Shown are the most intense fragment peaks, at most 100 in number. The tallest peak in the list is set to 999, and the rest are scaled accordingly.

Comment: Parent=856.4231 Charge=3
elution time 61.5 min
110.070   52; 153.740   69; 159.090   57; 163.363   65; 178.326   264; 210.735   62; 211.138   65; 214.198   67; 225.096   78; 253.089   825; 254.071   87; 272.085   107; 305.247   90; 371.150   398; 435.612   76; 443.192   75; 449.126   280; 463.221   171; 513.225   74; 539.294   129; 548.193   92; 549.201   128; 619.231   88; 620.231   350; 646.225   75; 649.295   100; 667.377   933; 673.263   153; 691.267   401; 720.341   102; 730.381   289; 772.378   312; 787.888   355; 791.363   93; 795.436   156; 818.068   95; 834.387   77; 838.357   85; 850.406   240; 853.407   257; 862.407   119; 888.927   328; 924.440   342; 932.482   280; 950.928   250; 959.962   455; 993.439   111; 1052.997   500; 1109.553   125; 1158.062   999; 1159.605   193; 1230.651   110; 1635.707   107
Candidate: DHPLWAAAMN(+0.98)GTAAGAVHQPPQLGR [90%]
PTMs: deamidation on N10
Chemical formula: C112H171N35O33S
Monoisotopic mass: 2566.2499 Da
Mass error: -1.0 ppm
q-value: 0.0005
Protein: polynucleotide adenylyltransferase (FGENESH: predicted gene_13.153, A0A0K3CP47)
Location: 448-472
Neutral mass: 2566.247 Da
Peak assignments: 667.377: y6 | 795.436: y7 +Q | 1159.605: y11 | 1230.651: y12 +A | 730.381: y15++ +GTA | 787.888: y16++ +N(+0.98) | 853.407: y17++ +M | 888.927: y18++ +A | 959.962: y20++ +AA | 1052.997: y21++ +W | 1109.553: y22++ +L | 1158.062: y23++ +P | 818.068: y24+++ +H | 253.089: b2 +DH | 463.221: b4 +PL | 649.295: b5 +W | 720.341: b6 +A | 862.407: b8 +AA | 993.439: b9 +M | 950.928: b19++ | 225.096: a2 | 850.406: prec-H2O+++ | 539.294: PLWAA internal | 110.070: immonium H | 159.090: immonium W

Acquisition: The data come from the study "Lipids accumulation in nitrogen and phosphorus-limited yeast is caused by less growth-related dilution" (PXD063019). Organisms in this study: Yarrowia lipolytica and Rhodotorula toruloides. Conditions of this sample: strain: IFO0880; material: cells; method: label-free data-dependent acquisition, Orbitrap Fusion Lumos. Protease for the digest: trypsin. Note that fragmentation was by HCD.